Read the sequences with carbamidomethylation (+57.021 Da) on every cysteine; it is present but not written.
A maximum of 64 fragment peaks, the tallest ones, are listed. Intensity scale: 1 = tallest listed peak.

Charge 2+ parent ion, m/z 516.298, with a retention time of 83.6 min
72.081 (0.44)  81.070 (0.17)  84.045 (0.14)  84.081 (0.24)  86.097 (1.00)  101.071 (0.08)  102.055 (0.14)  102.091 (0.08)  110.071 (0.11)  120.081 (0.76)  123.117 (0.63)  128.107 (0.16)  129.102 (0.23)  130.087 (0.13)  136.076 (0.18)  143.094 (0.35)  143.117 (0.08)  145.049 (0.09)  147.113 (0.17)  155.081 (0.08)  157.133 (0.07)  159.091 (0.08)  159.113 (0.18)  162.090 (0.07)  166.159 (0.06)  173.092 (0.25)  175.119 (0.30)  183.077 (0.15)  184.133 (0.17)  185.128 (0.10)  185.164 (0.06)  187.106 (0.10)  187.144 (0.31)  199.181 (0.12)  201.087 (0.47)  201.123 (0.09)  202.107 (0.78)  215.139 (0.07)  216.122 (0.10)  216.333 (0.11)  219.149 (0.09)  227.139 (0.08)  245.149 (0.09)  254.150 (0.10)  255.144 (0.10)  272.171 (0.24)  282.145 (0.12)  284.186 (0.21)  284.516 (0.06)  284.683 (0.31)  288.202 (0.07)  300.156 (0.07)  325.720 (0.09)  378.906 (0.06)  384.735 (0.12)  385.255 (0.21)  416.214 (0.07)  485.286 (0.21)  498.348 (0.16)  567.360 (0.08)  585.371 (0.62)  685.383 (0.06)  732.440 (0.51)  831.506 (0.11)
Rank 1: EAVFSLLPR
Probability correct: 99%
Molecular formula: C48H78N12O13 | Calculated monoisotopic mass: 1030.5811 Da | Matched intensity: 47% | Observed mass: 1030.581 Da
Ion assignments: 86.097 is L/I immonium, 120.081 is F immonium, 585.371 is y(5), 732.440 is y(6), 201.087 is b(2), 72.081 is V immonium, 175.119 is y(1), 173.092 is a(2), 272.171 is y(2), 385.255 is y(3), 284.186 is y(5)-H2O^2, 183.077 is b(2)-H2O, 84.045 is E-H2O immonium, 102.055 is a(1), 282.145 is b(3)-H2O, 831.506 is y(7), 255.144 is y(2)-NH3, 201.123 is internal-SL, 567.360 is y(5)-H2O, 300.156 is b(3)

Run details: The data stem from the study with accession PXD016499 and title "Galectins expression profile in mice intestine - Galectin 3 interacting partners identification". The origin of the sample is Mus musculus. Experimental condition: strain: C57BL/6; material: jejunum enterocytes. Protein digestion was performed with trypsin. Frag. method: HCD.